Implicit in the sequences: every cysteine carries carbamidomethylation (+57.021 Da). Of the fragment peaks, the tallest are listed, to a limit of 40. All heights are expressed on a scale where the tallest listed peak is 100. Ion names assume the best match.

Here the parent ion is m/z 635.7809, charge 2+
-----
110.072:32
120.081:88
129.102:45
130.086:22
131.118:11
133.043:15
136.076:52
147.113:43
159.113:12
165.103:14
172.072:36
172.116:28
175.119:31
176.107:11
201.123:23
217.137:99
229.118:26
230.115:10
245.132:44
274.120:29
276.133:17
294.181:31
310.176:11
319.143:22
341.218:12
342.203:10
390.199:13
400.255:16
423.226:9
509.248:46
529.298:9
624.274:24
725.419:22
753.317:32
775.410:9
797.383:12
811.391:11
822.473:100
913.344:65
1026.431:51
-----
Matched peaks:
m/z 175.119: y1
m/z 509.248: y4
m/z 624.274: y5
m/z 753.317: y6
m/z 913.344: y7
m/z 1026.431: y8
m/z 245.132: b2
m/z 217.137: a2
m/z 133.043: Imm-C(cam)
m/z 136.076: Imm-Y
Candidate: MLLCEDGNYR
ID confidence: 99%
Mods: only the fixed ones
Elemental formula: C52H83N15O18S2
Mass error: -0.7 ppm
Bond coverage: 6 of 9
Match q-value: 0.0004
Precursor neutral mass: 1269.547 Da

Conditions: The study covers Spodoptera frugiperda and Trichoplusia ni. The sample: strain: Sf21; material: cells; extract: tryptic peptides, high pH reversed-phase prefractionated; method: MaxQuant Andromeda peak list, HCD FTMS. The proteins were cleaved with trypsin. The peak lists were processed by MaxQuant, which moves fragments of known charge to their 1+ m/z.